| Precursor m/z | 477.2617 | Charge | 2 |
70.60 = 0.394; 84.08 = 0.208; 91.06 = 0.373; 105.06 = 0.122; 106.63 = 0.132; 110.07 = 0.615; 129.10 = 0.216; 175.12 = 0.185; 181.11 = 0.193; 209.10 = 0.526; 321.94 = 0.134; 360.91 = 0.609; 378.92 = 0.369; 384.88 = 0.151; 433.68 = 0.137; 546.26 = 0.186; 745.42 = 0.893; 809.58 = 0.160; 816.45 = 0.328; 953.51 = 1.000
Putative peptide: HAAELKER - 90%
PTMs: none
Calculated monoisotopic mass: 952.5090 Da
Precursor mass error: -0.2 ppm
Intensity explained: 57%
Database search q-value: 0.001
Protein match: beta-galactosidase (BKM63_11295, A0A1J7BU21)
Measured neutral mass: 952.509 Da
Order taken from the database: A3-E7
Peak assignments: 953.51 (precursor), 745.42 (y6), 110.07 (imm. H), 209.10 (b2), 816.45 (y7), 84.08 (imm. K-NH3), 181.11 (a2), 175.12 (y1)

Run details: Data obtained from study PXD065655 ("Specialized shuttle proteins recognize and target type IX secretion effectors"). The sample was prepared from Flavobacterium johnsoniae. Sample conditions: strain: CJ1827 (streptomycin-resistant derivative of ATCC 17061); material: cell lysate; medium: Casitone Yeast Extract (CYE); extract: anti-GFP co-immunoprecipitation after DSSO cross-linking. Digested with trypsin. Source instrument: Q Exactive Plus. The software merged each recognised isotope cluster into one peak at charge 1.